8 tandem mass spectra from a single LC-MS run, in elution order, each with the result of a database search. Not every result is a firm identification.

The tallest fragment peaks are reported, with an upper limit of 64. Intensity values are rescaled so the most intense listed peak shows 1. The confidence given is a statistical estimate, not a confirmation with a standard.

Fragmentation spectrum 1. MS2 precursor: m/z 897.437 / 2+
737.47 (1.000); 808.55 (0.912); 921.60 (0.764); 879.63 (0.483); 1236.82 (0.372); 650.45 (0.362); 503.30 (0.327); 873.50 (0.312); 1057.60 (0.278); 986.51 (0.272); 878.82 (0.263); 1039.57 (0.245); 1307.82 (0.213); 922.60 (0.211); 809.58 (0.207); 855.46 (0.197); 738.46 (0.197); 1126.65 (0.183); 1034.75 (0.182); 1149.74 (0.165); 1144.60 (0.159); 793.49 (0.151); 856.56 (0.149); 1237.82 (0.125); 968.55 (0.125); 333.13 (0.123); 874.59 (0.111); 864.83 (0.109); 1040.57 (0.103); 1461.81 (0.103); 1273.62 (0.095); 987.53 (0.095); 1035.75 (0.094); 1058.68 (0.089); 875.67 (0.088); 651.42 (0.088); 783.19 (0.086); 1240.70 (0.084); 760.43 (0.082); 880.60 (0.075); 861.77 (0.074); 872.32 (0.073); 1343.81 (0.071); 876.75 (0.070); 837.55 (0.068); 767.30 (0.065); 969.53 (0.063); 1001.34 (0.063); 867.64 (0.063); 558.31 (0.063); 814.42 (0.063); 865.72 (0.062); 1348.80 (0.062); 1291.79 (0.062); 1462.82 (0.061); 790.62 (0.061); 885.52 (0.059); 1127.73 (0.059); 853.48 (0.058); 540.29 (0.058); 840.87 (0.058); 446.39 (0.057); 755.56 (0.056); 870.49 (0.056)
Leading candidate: GDADQASN(+0.98)ILASFGLSAR (confidence 99%)
Elemental formula: C75H120N22O29 | Cleavages seen: 11 of 17
Fragment ions: 446.39 = y4 | 503.30 = y5 | 540.29 = b6-H2O | 558.31 = b6 | 650.45 = y6 | 651.42 = y6 M+1 | 737.47 = y7 | 738.46 = y7 M+1 | 760.43 = b8 | 790.62 = y8-H2O | 808.55 = y8 | 809.58 = y8 M+1 | 855.46 = b9-H2O | 873.50 = b9 | 874.59 = b9 M+1 | 921.60 = y9 | 922.60 = y9 M+1 | 968.55 = b10-H2O | 986.51 = b10 | 987.53 = b10 M+1 | 1034.75 = y10 | 1035.75 = y10 M+1 | 1039.57 = b11-H2O | 1057.60 = b11 | 1058.68 = b11 M+1 | 1126.65 = b12-H2O | 1144.60 = b12 | 1149.74 = y11 | 1236.82 = y12 | 1237.82 = y12 M+1 | 1273.62 = b13-H2O | 1291.79 = b13 | 1307.82 = y13 | 1348.80 = b14 | 1461.81 = b15 | 1462.82 = b15 M+1

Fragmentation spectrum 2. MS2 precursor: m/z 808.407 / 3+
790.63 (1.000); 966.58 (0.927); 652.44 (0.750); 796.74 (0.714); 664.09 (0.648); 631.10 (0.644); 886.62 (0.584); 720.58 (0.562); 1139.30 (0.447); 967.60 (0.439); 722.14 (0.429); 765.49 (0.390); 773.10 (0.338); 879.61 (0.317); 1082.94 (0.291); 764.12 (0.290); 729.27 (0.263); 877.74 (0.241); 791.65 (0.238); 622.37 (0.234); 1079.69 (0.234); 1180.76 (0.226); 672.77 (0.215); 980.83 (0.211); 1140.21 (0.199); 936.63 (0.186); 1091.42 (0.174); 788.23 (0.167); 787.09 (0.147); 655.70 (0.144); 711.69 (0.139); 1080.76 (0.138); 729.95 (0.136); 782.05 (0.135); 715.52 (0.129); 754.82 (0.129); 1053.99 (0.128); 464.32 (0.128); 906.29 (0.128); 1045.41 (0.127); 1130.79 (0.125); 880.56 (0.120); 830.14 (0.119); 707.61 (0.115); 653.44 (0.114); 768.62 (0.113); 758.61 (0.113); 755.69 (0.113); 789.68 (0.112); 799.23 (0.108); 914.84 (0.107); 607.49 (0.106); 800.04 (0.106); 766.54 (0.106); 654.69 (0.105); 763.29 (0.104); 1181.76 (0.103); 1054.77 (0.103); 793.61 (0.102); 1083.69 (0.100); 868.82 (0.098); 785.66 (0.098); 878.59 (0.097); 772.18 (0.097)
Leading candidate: LQPHEFQ(+0.98)GGTFTISNLGMFGIK (confidence 50%); else LQ(+0.98)PHEFQGGTFTISNLGMFGIK (confidence 25%)
Fragment ions (best match): 464.32 = y4 | 622.37 = b11++ | 652.44 = y6 | 653.44 = y6 M+1 | 664.09 = b12-H2O++ or y12++ | 720.58 = b13-H2O++ | 765.49 = y7 | 766.54 = y7 M+1 | 772.18 = y15++ | 773.10 = b14++ | 830.14 = b15++ | 879.61 = y8 | 880.56 = y8 M+1 | 886.62 = b16++ | 966.58 = y9 | 967.60 = y9 M+1 | 980.83 = b18++ | 1053.99 = b19++ | 1079.69 = y10 | 1080.76 = y10 M+1 | 1139.30 = b21++ | 1180.76 = y11 | 1181.76 = y11 M+1

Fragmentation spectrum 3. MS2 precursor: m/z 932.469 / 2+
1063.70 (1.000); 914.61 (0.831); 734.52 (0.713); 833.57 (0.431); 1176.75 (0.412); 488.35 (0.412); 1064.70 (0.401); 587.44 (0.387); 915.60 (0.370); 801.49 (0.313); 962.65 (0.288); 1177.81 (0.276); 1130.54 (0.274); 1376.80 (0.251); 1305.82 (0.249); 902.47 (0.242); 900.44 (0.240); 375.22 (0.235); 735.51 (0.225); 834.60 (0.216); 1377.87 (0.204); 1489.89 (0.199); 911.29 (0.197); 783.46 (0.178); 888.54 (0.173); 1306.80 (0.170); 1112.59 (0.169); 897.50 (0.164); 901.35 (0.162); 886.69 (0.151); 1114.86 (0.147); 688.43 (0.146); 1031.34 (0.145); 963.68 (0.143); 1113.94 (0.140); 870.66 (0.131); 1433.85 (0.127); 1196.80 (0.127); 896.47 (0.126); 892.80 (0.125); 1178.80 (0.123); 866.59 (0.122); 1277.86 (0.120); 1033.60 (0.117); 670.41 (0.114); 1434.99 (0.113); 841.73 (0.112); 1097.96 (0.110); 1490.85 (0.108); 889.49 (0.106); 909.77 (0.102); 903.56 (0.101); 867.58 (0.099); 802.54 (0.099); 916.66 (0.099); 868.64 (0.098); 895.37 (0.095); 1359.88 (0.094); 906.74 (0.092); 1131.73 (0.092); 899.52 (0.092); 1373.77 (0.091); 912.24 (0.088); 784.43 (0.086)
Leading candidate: TEAEQQ(+0.98)ITEVFVLAER (confidence 85%); else TEAEQ(+0.98)QITEVFVLAER (confidence 15%)
Elemental formula: C81H130N20O30 | Cleavages seen: 10 of 15
Fragment ions (best match): 375.22 = y3 | 488.35 = y4 | 587.44 = y5 | 670.41 = b6-H2O | 688.43 = b6 | 734.52 = y6 | 735.51 = y6 M+1 | 783.46 = b7-H2O | 801.49 = b7 | 802.54 = b7 M+1 | 833.57 = y7 | 834.60 = y7 M+1 | 902.47 = b8 | 903.56 = b8 M+1 | 962.65 = y8 | 963.68 = y8 M+1 | 1063.70 = y9 | 1064.70 = y9 M+1 | 1112.59 = b10-H2O | 1130.54 = b10 | 1131.73 = b10 M+1 | 1176.75 = y10 | 1177.81 = y10 M+1 | 1305.82 = y11 | 1306.80 = y11 M+1 | 1376.80 = b12 | 1377.87 = b12 M+1 | 1433.85 = y12 | 1434.99 = y12 M+1 | 1489.89 = b13 | 1490.85 = b13 M+1

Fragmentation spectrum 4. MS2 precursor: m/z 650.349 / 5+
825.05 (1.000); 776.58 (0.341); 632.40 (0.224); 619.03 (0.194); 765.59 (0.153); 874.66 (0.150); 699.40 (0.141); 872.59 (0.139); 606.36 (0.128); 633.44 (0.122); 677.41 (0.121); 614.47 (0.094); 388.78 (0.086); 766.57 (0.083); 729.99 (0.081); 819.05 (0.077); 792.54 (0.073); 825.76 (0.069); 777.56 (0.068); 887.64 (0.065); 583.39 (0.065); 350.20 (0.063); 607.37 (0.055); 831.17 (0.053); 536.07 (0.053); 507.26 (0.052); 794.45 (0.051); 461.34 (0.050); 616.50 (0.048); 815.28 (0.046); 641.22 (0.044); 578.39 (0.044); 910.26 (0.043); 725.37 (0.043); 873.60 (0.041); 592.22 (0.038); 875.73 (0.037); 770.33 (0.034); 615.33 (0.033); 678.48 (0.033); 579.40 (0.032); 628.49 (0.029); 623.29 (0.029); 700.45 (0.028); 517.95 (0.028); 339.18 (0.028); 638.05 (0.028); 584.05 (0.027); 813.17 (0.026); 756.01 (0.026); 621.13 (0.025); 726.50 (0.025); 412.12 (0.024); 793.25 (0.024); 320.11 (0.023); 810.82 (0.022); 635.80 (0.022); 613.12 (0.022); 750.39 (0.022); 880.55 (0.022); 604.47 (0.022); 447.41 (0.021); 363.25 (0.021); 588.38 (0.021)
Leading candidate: no confident match

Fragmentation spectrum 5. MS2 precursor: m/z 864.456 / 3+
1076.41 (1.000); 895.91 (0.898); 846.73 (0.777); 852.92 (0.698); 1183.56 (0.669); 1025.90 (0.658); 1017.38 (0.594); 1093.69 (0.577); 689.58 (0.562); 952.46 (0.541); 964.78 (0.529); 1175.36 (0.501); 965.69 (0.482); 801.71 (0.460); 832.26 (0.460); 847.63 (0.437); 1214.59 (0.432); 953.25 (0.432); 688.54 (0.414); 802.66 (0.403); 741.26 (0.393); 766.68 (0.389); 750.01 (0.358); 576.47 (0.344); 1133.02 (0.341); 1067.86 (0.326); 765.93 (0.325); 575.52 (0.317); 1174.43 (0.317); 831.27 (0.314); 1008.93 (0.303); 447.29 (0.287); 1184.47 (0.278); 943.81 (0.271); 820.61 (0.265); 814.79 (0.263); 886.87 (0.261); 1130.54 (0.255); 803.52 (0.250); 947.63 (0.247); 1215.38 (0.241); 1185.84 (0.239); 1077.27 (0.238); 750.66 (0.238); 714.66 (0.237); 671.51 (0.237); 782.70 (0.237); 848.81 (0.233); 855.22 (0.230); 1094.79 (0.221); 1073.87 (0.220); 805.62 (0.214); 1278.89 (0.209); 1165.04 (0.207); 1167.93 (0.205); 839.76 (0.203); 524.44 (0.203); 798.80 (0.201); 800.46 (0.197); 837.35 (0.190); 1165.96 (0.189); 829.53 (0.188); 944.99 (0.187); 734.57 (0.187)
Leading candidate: IITITGTQDQIQ(+0.98)NAQ(+0.98)YLLQNSVK (confidence 30%); else IITITGTQDQ(+0.98)IQNAQ(+0.98)YLLQNSVK (confidence 30%); else IITITGTQ(+0.98)DQIQNAQ(+0.98)YLLQNSVK (confidence 25%)
Fragment ions (best match): 447.29 = y4 | 524.44 = b5-H2O | 575.52 = y5 | 671.51 = y6-NH3 | 688.54 = y6 | 714.66 = b13++ | 741.26 = b14-H2O++ | 750.01 = b14++ | 801.71 = y7 | 805.62 = b15-H2O++ | 814.79 = b15++ | 895.91 = b16++ | 943.81 = b9 or b17-H2O++ | 947.63 = y8-NH3 | 952.46 = b17++ | 964.78 = y8 | 1025.90 = y18++ | 1076.41 = y19++ | 1093.69 = y9 | 1094.79 = y9 M+1 | 1130.54 = b20++ | 1133.02 = y20++ | 1183.56 = y21++ | 1278.89 = y11

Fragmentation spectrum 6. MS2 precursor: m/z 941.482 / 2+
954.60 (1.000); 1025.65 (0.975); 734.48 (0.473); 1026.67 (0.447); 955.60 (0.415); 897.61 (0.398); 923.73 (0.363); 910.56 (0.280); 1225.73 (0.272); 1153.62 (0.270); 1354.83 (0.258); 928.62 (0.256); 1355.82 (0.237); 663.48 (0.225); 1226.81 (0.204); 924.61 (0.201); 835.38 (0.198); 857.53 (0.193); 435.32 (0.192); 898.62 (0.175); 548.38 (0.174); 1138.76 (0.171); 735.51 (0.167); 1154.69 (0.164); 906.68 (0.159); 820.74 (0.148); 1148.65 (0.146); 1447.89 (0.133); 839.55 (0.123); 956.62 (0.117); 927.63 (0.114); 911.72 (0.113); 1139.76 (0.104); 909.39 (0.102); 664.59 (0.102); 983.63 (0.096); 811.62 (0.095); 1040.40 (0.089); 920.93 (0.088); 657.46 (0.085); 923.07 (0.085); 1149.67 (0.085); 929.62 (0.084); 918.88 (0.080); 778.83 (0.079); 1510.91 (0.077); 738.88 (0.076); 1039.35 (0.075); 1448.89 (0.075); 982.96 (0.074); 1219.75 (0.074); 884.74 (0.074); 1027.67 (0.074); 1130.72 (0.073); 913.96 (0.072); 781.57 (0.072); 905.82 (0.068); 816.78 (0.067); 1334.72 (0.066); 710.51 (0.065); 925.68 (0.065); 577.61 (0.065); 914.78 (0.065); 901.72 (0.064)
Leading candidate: IQ(+0.98)EGVESLAGYADIFLR (confidence 90%)
Elemental formula: C85H132N20O28 | Cleavages seen: 12 of 16
Fragment ions: 435.32 = y3 | 548.38 = y4 | 657.46 = b6 | 663.48 = y5 | 664.59 = y5 M+1 | 734.48 = y6 | 735.51 = y6 M+1 | 811.62 = y15-H2O++ | 820.74 = y15++ | 839.55 = b8-H2O | 857.53 = b8 | 897.61 = y7 | 898.62 = y7 M+1 | 910.56 = b9-H2O | 911.72 = b9-H2O M+1 | 928.62 = b9 | 929.62 = b9 M+1 | 954.60 = y8 | 955.60 = y8 M+1 | 1025.65 = y9 | 1026.67 = y9 M+1 | 1130.72 = b11-H2O | 1138.76 = y10 | 1139.76 = y10 M+1 | 1148.65 = b11 | 1149.67 = b11 M+1 | 1219.75 = b12 | 1225.73 = y11 | 1226.81 = y11 M+1 | 1334.72 = b13 | 1354.83 = y12 | 1355.82 = y12 M+1 | 1447.89 = b14 | 1448.89 = b14 M+1 | 1510.91 = y14

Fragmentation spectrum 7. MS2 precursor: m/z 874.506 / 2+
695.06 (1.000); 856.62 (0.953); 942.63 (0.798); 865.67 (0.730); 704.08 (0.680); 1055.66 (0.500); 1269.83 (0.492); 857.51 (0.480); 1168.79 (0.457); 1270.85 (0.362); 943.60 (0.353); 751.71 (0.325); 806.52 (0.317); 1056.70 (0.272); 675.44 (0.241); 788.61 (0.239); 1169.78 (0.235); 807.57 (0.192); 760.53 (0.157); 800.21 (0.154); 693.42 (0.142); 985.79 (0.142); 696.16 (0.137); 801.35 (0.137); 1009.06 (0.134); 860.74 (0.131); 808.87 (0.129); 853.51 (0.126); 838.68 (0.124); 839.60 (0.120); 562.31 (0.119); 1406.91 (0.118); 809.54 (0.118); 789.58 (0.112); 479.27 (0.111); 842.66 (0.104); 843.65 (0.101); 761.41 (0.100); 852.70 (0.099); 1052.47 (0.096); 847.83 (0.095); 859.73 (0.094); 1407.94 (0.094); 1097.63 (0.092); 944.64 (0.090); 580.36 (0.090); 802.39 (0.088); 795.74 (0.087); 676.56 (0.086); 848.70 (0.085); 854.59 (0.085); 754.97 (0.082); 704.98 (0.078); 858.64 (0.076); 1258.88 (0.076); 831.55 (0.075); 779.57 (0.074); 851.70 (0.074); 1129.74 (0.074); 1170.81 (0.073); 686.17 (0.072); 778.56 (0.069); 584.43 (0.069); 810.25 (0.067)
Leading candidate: MPLHTIIPLLQ(+0.98)ELTK (confidence 95%)
Elemental formula: C81H138N18O22S | Cleavages seen: 8 of 14
Fragment ions: 479.27 = b4 | 562.31 = b5-H2O | 580.36 = b5 | 675.44 = b6-H2O | 676.56 = b6-H2O M+1 | 693.42 = b6 | 704.08 = y12++ | 760.53 = y13++ | 778.56 = a7 | 806.52 = b7 | 807.57 = b7 M+1 | 865.67 = precursor-H2O++ | 942.63 = y8 | 943.60 = y8 M+1 | 1055.66 = y9 | 1056.70 = y9 M+1 | 1129.74 = b10 | 1168.79 = y10 | 1169.78 = y10 M+1 | 1258.88 = b11 | 1269.83 = y11 | 1270.85 = y11 M+1 | 1406.91 = y12 | 1407.94 = y12 M+1

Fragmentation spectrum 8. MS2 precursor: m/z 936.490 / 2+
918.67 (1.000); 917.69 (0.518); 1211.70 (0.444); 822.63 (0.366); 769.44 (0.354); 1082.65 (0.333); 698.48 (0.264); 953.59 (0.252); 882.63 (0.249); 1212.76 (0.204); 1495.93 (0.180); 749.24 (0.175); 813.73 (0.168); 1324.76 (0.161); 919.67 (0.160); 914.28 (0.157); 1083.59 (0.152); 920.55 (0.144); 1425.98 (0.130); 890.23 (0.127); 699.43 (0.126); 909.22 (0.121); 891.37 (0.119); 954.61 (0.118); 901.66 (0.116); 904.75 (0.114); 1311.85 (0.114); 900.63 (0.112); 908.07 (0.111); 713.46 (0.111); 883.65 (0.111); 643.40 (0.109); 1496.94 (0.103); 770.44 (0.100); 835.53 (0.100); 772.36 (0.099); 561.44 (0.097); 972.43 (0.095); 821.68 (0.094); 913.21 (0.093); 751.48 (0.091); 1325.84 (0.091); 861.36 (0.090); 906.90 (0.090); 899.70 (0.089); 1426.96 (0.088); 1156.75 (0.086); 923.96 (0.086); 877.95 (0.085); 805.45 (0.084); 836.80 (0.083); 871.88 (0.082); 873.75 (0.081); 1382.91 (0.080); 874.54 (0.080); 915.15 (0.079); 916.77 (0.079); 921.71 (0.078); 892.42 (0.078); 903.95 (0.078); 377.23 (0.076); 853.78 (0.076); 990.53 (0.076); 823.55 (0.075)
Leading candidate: VEFATLQ(+0.98)EALAHALTEK (confidence 95%)
Elemental formula: C84H134N20O28 | Cleavages seen: 13 of 16
Fragment ions: 377.23 = y3 | 561.44 = y5 | 643.40 = b6-H2O | 698.48 = y6 | 699.43 = y6 M+1 | 713.46 = y13++ | 749.24 = y14++ | 751.48 = y7-H2O | 769.44 = y7 | 770.44 = y7 M+1 | 822.63 = y15++ | 882.63 = y8 | 883.65 = y8 M+1 | 953.59 = y9 | 954.61 = y9 M+1 | 990.53 = b9 | 1082.65 = y10 | 1083.59 = y10 M+1 | 1156.75 = b11-H2O | 1211.70 = y11 | 1212.76 = y11 M+1 | 1311.85 = b12 | 1324.76 = y12 | 1325.84 = y12 M+1 | 1382.91 = b13 | 1425.98 = y13 | 1426.96 = y13 M+1 | 1495.93 = b14

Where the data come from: organism=Homo sapiens. The study maps proteins bound to the long non-coding RNA TUG1 in HEK293T cells by CRISPR-guided proximity biotinylation (CARPID) followed by quantitative mass spectrometry, under normal conditions and after camptothecin treatment. MALAT1-targeted CARPID serves as a specificity comparison. Enzymatic digestion was performed using trypsin. Fragment tolerance: 0.5 m/z.